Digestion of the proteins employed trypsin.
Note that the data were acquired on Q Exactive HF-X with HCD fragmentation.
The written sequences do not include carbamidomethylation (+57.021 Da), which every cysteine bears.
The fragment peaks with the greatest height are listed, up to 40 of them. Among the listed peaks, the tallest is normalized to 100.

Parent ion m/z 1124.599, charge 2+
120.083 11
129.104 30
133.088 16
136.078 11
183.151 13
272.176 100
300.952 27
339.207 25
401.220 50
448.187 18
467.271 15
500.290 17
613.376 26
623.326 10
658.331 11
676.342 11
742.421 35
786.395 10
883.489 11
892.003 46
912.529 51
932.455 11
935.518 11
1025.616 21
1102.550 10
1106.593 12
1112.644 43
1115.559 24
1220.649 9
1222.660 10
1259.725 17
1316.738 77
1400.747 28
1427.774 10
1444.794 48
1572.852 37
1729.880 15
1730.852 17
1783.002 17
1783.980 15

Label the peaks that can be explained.
120.083 is imm(F), 136.078 is imm(Y), 272.176 is y2, 339.207 is internal PIQ, 401.220 is y3, 448.187 is b5-H2O, 467.271 is internal PIQQ, 500.290 is y4, 613.376 is y5, 658.331 is b7-H2O, 676.342 is b7, 742.421 is y6, 786.395 is b8-H2O, 883.489 is y16-NH3^2, 892.003 is y16^2, 912.529 is y8, 932.455 is b9, 935.518 is y17^2, 1025.616 is y9, 1112.644 is y10, 1259.725 is y11, 1316.738 is y12, 1427.774 is y13-NH3, 1444.794 is y13, 1572.852 is y14, 1783.002 is y16

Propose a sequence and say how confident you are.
{"YGGTSPIQQGFSLGIELVEPR": "very strong, 99%"}

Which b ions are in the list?
b7 and b9.

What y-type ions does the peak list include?
y2, y3, y4, y5, y6, y8, y9, y10, y11, y12, y13, y14, y16 and y17.

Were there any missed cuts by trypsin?
Count: 0.